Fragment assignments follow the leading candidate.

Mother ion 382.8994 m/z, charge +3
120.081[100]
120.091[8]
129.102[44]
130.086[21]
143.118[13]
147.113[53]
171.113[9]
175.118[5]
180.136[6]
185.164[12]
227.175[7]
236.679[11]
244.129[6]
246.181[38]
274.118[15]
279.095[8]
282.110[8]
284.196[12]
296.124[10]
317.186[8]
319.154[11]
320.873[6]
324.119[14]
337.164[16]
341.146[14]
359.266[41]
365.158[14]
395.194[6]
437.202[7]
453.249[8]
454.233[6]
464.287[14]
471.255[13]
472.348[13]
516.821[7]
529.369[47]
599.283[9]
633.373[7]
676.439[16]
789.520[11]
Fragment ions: 147.113: y1, 246.181: y2, 359.266: y3, 180.136: y3(2+), 472.348: y4, 236.679: y4(2+), 529.369: y5, 676.439: y6, 789.520: y7, 516.821: y9(2+), 471.255: b4, 129.102: y1-H2O, 130.086: y1-NH3, 341.146: b3-NH3, 453.249: b4-H2O, 454.233: b4-NH3, 143.118: internal-GL-CO, 171.113: internal-GL, 227.175: internal-LL, 244.129: internal-DK, 284.196: internal-GLL, 120.081: imm F
Top hit: NDKLFGLLVK (prob. 99%)
Mods: none; Molecular formula: C54H91N13O14; Calculated mass: 1145.6808 Da; Share of listed intensity explained: 74%; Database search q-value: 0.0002; From protein: Vesicle-fusing ATPase (NSF, P18708); Protein's organism: Cricetulus griseus; Measured neutral mass: 1145.676 Da; Specificity: one end was not made by the enzyme; Order not shown by the fragments: D2-K3

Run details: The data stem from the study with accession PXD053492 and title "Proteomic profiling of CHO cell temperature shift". The biological material was derived from Cricetulus griseus. The sample: strain: CHO-K1 (monoclonal antibody producing); material: cells; medium: SFM-II; treatment: 37 °C (no shift). The digest was prepared with trypsin. Tandem mass spectra were obtained on Orbitrap Eclipse by means of HCD fragmentation.